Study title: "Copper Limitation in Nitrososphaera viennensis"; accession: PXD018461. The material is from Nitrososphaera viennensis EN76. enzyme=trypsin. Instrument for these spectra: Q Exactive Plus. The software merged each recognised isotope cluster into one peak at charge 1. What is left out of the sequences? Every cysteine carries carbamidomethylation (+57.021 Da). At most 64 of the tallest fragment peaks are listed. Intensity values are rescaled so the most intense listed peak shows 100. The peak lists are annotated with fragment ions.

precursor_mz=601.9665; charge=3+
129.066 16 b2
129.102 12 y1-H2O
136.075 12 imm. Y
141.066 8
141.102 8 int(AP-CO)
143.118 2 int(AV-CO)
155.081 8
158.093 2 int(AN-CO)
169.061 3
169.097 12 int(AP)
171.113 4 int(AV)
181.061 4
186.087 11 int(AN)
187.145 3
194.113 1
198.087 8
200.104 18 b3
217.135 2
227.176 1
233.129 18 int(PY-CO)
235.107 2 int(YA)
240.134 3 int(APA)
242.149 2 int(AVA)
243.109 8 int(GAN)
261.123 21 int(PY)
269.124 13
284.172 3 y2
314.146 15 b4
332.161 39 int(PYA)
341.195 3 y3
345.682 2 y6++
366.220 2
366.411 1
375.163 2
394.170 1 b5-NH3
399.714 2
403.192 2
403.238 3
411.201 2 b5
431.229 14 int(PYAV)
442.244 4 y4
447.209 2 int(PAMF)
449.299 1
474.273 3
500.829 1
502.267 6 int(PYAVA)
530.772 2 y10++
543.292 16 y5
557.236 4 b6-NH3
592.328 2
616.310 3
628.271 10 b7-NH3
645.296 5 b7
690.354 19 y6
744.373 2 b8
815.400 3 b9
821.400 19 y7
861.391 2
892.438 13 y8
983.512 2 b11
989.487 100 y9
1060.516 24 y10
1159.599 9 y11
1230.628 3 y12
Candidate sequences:
1) AGANPYAVAPAMFTTGHK - very high, 99%
Molecular formula: C81H122N22O23S
Calculated monoisotopic mass: 1802.8774 Da
Share of listed intensity explained: 86%
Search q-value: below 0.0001
Source protein: Isopentenyl phosphate kinase (NVIE_008070, A0A060HED0)
Position in protein: 94-111